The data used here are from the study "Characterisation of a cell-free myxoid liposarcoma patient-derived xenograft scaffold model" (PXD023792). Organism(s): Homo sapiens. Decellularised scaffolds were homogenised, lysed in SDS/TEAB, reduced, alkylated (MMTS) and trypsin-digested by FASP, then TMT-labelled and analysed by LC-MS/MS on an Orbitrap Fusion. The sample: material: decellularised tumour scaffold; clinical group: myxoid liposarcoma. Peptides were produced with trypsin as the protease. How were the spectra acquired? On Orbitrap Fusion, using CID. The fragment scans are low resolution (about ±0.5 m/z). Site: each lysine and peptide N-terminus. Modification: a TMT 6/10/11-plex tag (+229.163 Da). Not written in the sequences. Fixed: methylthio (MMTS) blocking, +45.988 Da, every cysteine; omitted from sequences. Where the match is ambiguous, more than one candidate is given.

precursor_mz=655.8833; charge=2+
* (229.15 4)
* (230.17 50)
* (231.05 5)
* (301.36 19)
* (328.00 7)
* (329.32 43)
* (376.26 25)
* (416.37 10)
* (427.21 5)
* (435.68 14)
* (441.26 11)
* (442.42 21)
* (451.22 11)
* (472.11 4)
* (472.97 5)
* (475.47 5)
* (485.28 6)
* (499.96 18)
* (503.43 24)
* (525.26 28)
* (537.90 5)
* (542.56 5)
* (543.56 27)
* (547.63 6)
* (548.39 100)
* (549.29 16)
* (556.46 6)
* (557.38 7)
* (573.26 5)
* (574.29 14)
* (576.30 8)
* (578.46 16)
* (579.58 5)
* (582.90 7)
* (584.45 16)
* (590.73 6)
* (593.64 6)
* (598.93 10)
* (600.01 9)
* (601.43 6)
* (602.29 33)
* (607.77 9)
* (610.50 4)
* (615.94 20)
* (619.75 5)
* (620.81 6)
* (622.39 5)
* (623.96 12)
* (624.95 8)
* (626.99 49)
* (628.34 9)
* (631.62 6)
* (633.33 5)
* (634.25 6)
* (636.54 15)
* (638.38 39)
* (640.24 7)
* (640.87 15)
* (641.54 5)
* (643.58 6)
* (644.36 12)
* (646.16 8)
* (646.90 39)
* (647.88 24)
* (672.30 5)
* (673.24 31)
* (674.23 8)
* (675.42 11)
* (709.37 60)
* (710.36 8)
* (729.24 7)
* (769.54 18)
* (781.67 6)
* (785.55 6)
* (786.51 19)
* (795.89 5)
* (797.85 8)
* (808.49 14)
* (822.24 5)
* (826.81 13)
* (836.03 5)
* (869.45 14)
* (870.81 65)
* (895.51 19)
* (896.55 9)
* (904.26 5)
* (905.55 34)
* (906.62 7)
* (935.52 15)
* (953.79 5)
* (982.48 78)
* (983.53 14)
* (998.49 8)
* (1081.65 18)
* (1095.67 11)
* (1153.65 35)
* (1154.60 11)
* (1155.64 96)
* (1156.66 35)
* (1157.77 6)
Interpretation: VSSVALCK - 0.99
Formula: C51[13C]8H105N11[15N]2O15S2
Precursor error: +1.3 ppm
Matched intensity: 31%
Backbone bonds with an ion: 7 of 7
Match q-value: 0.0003
Taxon: Homo sapiens
Order not shown by the fragments: none
Peaks accounted for:
- y1, 376.26
- y2, 525.26
- y3, 638.38
- y4, 709.37
- y5, 808.49
- y6, 895.51
- y7, 982.48
- b1, 329.32
- b2, 416.37
- b3, 503.43
- b4, 602.29
- b6, 786.51
- b7, 935.52
- b3-18, 485.28
- b4-18, 584.45
- a1, 301.36
- prec-18(2+), 646.90
- y4 isotope, 710.36
- y6 isotope, 896.55
- y7 isotope, 983.53